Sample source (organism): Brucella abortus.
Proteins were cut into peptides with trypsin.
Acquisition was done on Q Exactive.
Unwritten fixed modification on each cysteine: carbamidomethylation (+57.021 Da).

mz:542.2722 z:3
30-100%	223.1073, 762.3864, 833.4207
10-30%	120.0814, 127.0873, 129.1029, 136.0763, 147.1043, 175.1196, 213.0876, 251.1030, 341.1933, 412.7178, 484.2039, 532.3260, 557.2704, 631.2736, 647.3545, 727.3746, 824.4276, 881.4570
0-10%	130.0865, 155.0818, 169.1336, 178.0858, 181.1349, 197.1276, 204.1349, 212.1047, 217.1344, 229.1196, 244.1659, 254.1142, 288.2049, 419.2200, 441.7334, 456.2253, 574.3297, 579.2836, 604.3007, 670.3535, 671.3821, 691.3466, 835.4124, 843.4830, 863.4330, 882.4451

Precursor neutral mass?
First m/z − 1.00728, then × 3: 1623.795 Da.

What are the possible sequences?
* FPSSPDIGPGLTDHGK: 0.99

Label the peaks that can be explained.
204.1349 y2, 341.1933 y3, 456.2253 y4, 557.2704 y5, 670.3535 y6, 727.3746 y7, 824.4276 y8, 412.7178 y8++, 881.4570 y9, 631.2736 b6, 129.1029 y1-H2O, 130.0865 y1-NH3, 863.4330 y9-H2O, 217.1344 a2, 212.1047 internal GPG, 484.2039 internal PSSPD, 120.0814 immonium F

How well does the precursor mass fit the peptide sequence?
We calculate m/z 542.2704, so the error is +3.4 ppm.

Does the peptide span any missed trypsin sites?
None.